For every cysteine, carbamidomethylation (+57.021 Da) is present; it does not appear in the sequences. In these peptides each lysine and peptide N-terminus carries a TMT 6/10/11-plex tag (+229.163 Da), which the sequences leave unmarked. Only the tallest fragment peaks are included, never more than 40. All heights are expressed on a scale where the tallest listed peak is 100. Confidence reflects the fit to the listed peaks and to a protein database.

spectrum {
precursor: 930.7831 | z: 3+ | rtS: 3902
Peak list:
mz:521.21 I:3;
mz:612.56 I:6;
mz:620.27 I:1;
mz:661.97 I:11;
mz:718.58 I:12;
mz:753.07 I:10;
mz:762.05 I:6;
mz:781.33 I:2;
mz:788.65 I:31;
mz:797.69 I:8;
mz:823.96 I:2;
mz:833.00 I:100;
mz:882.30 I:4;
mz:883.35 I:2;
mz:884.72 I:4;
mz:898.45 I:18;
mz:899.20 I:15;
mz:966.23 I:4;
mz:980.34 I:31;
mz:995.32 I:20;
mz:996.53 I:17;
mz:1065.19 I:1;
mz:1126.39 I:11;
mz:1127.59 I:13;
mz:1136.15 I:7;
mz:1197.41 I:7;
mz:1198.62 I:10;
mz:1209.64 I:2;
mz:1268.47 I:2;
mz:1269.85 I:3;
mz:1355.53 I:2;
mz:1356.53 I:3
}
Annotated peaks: 521.21 = y4, 620.27 = y5, 661.97 = b10^2, 718.58 = b11^2, 753.07 = b12-18^2, 762.05 = b12^2, 781.33 = b5, 797.69 = b13^2, 833.00 = b14^2, 882.30 = b6, 883.35 = b6 iso1, 898.45 = b15^2, 980.34 = b16^2, 995.32 = y8, 1126.39 = y9, 1197.41 = y10, 1268.47 = y11, 1355.53 = y12
Likeliest peptide: HGEEVTPEDVLSAAMYPDVFAHF (0.99)
Mods: only the fixed ones | Chemical formula: C124[13C]4H185N28[15N]O39S | Cleavages seen: 11 of 22 | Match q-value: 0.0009 | Source protein: Pyruvate carboxylase, mitochondrial (PC, P11498) | Protein positions: 998-1020 | Order not fixed by the main ion series: H1-V5, P7-V10, P17-D18, F20-F23

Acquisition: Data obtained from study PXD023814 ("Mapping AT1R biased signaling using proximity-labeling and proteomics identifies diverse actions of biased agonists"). This sample is of Homo sapiens origin. The sample: material: cells (streptavidin-enriched proximity-labeled proteins); genotype: doxycycline-inducible AT1R-APEX overexpression; extract: biotin-streptavidin enrichment; method: TMT multiplexed labeling, Orbitrap. The enzyme used for digestion was trypsin. For these spectra the fragmentation method was CID. MS2 resolution: low (0.5 m/z tolerance).